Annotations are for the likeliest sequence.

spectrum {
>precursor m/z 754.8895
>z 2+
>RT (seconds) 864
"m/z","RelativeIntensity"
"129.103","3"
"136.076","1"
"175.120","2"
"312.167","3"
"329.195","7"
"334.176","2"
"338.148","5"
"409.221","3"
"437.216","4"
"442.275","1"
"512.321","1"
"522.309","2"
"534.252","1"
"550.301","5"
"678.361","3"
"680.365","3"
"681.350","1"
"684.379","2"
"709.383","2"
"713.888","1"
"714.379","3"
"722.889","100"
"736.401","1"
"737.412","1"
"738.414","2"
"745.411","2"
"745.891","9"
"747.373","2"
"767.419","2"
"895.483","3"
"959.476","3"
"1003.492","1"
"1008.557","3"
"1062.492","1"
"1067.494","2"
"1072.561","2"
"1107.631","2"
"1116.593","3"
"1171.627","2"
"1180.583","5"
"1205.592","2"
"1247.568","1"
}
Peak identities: none
ID: unassigned
Observed mass: 1507.764 Da

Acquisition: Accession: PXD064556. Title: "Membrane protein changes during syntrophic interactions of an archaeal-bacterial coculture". Organisms in this study: Nitratidesulfovibrio vulgaris str. Hildenborough and Methanococcus maripaludis S2. Conditions of this sample: material: whole cells; medium: CCMA medium, anaerobic, 37 °C; time: stationary phase. Proteolysis: trypsin. Instrument: Orbitrap Exploris 480, HCD.